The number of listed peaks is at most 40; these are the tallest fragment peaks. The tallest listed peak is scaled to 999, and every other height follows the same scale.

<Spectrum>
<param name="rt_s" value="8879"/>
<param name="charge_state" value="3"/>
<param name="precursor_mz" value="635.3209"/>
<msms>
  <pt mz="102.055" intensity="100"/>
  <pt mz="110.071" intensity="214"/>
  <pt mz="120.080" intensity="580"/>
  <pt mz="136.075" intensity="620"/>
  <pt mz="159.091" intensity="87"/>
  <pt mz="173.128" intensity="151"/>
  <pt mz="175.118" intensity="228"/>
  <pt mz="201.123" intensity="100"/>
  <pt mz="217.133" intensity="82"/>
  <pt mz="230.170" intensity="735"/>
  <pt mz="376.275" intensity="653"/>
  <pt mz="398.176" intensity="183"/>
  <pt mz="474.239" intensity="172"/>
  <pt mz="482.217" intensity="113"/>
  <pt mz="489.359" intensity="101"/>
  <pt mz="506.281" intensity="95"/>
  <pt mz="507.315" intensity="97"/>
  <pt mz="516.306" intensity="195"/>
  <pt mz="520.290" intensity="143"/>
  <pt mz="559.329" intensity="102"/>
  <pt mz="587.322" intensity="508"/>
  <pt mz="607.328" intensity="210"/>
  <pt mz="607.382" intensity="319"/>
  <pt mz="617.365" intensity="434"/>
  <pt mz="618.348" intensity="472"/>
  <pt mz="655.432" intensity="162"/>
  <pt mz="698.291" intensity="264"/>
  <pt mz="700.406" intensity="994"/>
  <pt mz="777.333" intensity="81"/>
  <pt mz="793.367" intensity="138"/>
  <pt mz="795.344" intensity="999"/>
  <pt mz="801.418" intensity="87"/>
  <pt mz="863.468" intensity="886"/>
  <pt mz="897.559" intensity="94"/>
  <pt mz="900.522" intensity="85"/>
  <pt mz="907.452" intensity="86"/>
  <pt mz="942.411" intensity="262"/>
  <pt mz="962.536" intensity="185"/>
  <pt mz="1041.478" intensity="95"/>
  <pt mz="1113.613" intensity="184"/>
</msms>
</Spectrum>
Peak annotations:
175.118,y1
482.217,y3
698.291,y5
795.344,y6
398.176,y6++
942.411,y7
1041.478,y8
474.239,b2
587.322,b3
700.406,b4
863.468,b5
962.536,b6
777.333,y6-H2O
559.329,a3
102.055,immonium E
120.080,immonium F
136.075,immonium Y
230.170,cleaved tag
Proposed peptide: [TMT6plex]-DEILYVFPSEFC[Carbamidomethyl]R
Estimated confidence: very strong
Precursor error: +1.0 ppm
Intensity explained: 63%
Bond coverage: 9 of 12
Organism: Felis catus

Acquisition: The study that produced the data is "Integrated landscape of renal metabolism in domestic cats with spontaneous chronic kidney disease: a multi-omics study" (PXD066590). The origin of the sample is Felis catus. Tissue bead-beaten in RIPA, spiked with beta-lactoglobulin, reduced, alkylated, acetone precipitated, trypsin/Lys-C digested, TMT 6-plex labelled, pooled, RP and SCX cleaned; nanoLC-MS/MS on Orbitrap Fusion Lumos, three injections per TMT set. Sample conditions: material: kidney medulla. Proteins were proteolysed with trypsin. Data were collected on Orbitrap Fusion Lumos.